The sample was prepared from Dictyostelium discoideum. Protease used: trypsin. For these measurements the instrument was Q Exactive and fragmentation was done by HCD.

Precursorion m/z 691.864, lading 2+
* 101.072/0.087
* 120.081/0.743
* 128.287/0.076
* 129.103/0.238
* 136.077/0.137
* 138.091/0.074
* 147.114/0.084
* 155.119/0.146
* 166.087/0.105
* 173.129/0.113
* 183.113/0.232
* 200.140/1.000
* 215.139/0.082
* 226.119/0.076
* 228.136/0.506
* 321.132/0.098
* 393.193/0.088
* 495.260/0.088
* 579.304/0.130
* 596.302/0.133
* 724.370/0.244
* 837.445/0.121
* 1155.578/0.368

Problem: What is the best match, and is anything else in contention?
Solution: NLGNFIQTFSNK
Confidence: secure

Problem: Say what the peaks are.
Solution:
immonium Q 101.072
immonium F 120.081
y(1)-H2O 129.103
y(1) 147.114
a(2) 200.140
b(2) 228.136
y(4) 495.260
y(5) 596.302
y(6) 724.370
y(7) 837.445
y(10) 1155.578

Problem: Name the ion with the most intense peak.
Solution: The ion at m/z 200.140 is a(2), corresponding to the first 2 residues (NL), charge 1+, minus CO.

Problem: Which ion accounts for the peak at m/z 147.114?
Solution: Peak m/z 147.114 -> y(1): the last residue (K), charge 1+.

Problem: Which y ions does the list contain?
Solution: y1, y4, y5, y6, y7 and y10.